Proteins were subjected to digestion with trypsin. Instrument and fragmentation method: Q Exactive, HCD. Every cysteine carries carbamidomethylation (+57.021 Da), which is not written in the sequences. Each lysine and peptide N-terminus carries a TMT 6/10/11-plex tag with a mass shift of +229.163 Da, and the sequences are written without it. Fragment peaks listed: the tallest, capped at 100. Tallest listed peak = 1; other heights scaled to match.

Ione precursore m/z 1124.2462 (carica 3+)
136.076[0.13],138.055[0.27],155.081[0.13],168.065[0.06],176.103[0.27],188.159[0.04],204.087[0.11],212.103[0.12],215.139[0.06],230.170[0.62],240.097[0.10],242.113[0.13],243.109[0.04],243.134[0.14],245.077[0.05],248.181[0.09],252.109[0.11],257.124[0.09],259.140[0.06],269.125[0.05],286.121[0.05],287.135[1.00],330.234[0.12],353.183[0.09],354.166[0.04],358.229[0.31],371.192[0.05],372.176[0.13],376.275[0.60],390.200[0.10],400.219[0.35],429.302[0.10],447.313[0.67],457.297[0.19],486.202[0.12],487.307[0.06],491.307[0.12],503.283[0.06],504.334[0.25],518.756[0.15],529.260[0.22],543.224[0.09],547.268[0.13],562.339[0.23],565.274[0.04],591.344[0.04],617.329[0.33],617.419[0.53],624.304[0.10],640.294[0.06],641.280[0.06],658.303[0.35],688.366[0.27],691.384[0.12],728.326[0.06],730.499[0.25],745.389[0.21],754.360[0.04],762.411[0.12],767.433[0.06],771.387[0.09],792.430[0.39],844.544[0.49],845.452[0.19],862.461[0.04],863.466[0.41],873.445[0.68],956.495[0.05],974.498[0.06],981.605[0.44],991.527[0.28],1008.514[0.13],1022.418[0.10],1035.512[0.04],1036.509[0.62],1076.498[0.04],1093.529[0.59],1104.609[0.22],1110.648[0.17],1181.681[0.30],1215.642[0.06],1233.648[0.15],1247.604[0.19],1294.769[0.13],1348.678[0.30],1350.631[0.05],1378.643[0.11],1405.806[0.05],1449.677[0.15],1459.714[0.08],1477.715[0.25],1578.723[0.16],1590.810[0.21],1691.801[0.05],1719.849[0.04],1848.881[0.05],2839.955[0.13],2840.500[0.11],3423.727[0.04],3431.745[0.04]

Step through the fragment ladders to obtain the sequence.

The precursor, m/z 1124.2462 with charge state 3+, has neutral mass 3369.717 Da.

y series, read from the C-terminus, beginning at water plus a proton (19.018):
y1 376.275: +357.257 = K(+229.16)
y2 504.334: +128.059 = Q
y3 617.419: +113.085 = L/I
y4 730.499: +113.080 = L/I
y5 844.544: +114.045 = N
y6 981.605: +137.061 = H
y7 1110.648: +129.043 = E
y8 1181.681: +71.033 = A
y9 1294.769: +113.088 = L/I
Remaining mass between the last y ion and MH+: 2075.96 = a stretch that the mass alone does not identify

The b series goes from the N-terminus, and its starting value is a proton (1.007):
b1 358.229: +357.222 = Q with the terminal +229.16
b2 457.297: +99.068 = V
b3 617.329: +160.032 = C(+57.02)
b4 688.366: +71.037 = A
b5 745.389: +57.023 = G
b6 873.445: +128.056 = Q
b7 1036.509: +163.064 = Y
b8 1093.529: +57.020 = G
b10 1247.604: +154.075 = tentatively G + P, order unknown
b11 1378.643: +131.039 = M
b12 1449.677: +71.034 = A
b13 1578.723: +129.046 = E
b14 1691.801: +113.078 = L/I

Across the two ladders, b 1691.801 to the complement of y 1294.769: 385.16 = a stretch that the mass alone does not identify

So far the sequence reads QVCAGQYG[154.075]MAEL[385.16]LAEHNLLQK, with masses in place of the unread parts. I and L are not distinguished.

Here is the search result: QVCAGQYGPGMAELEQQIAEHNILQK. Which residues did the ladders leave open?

PG weighs 154.074, for the gap of 154.075.
EQQ weighs 385.160, for the gap of 385.16.
The whole peptide comes to 3369.722 Da, against 3369.717 measured.

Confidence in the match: confident, 99%
Matched peaks:
| m/z | ion |
|---|---|
| 873.445 | b(6) |
| 230.170 | tag ion |
| 1036.509 | b(7) |
| 376.275 | y(1) |
| 1093.529 | b(8) |
| 617.419 | y(3) |
| 844.544 | y(5) |
| 981.605 | y(6) |
| 617.329 | b(3) |
| 358.229 | b(1) |
| 1181.681 | y(8) |
| 688.366 | b(4) |
| 504.334 | y(2) |
| 730.499 | y(4) |
| 745.389 | b(5) |
| 457.297 | b(2) |
| 845.452 | a(6) |
| 1247.604 | b(10) |
| 1110.648 | y(7) |
| 1578.723 | b(13) |
| 1449.677 | b(12) |
| 243.134 | internal EL |
| 372.176 | internal ELE |
| 155.081 | internal GP |
| 1008.514 | a(7) |
| 136.076 | imm Y |
| 1294.769 | y(9) |
| 330.234 | a(1) |
| 491.307 | y(6)++ |
| 486.202 | internal PGMAE |
| 212.103 | internal GPG |
| 1378.643 | b(11) |
| 252.109 | internal HN |
| 429.302 | a(2) |
| 353.183 | internal LEQ-H2O |
| 257.124 | internal QQ |
| 215.139 | internal EL-CO |
| 487.307 | y(2)-NH3 |
| 767.433 | y(11)-NH3++ |
| 1691.801 | b(14) |
| 371.192 | internal LEQ |
| 286.121 | internal PGM |
| 1405.806 | y(10)-NH3 |
| 354.166 | internal ELE-H2O |
| 591.344 | y(8)++ |
| 1076.498 | b(8)-NH3 |